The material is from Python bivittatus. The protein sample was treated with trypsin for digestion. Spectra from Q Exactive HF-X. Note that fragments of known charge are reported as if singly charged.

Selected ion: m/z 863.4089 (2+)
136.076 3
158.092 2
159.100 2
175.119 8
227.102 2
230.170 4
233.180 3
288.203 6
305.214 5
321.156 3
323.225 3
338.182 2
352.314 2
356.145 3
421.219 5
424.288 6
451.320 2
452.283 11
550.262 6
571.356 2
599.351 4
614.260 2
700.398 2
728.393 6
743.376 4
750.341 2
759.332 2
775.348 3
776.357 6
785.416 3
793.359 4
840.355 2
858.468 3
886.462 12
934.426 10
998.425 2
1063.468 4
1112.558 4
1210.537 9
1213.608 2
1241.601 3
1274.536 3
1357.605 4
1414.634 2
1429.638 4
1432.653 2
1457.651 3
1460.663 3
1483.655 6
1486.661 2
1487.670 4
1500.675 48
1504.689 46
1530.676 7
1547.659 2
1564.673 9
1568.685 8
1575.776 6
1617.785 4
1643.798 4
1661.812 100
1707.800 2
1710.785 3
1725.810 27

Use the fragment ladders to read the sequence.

The 2+ precursor at m/z 863.4089 corresponds to a neutral mass of 1724.803 Da.

y series from the C-terminal end, starting value H2O + H+ (19.018):
y1 175.119: +156.101 = R
y2 338.182: +163.063 = Y
y4 614.260: +276.078 = a gap that may be E + M(+15.99) (this step gives no order)
y6 840.355: +226.095 = a gap that may be E + P (this step gives no order)
y8 998.425: +158.070 = a gap that may be A + S, or G + T (this step gives no order)
y10 1274.536: +276.111 = a gap that may be E + F (this step gives no order)
How far from the last y ion to MH+? 451.27 = F with the terminal +304.21

b ions, from the N-terminus, starting at a proton (1.007):
b1 452.283: +451.276 = F with the terminal +304.21
b2 599.351: +147.068 = F
b3 728.393: +129.042 = E
b4 785.416: +57.023 = G
b5 886.462: +101.046 = T
b7 1112.558: +226.096 = a gap that may be E + P (this step gives no order)
b8 1241.601: +129.043 = E
Last b -> MH+ - H2O (whole peptide): 466.20 = a gap (residues unknown)

From b 1241.601, y 338.182 and the neutral mass: 147.03 = M(+15.99)

Reading, N- to C-terminus: [TMTpro]-FFEGT<gap 226.096>EM[Oxidation]YR (unresolved stretches are given as masses).

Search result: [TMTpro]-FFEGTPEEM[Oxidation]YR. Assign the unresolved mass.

Gap 226.096 -> PE (226.095)
Whole peptide: calculated 1724.804 Da, measured 1724.803.

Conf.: 0.99
Explained peaks:
- 136.08: imm. Y
- 158.09: y1-NH3
- 175.12: y1
- 305.21: cleaved tag
- 321.16: y2-NH3
- 338.18: y2
- 421.22: y3-CH4SO
- 424.29: a1
- 452.28: b1
- 550.26: y4-CH4SO
- 571.36: a2
- 599.35: b2
- 614.26: y4
- 700.40: a3
- 728.39: b3
- 776.36: y6-CH4SO
- 785.42: b4
- 840.36: y6
- 858.47: a5
- 886.46: b5
- 934.43: y8-CH4SO
- 998.43: y8
- 1063.47: y9-CH4SO
- 1112.56: b7
- 1210.54: y10-CH4SO
- 1213.61: a8
- 1241.60: b8
- 1274.54: y10
- 1725.81: precursor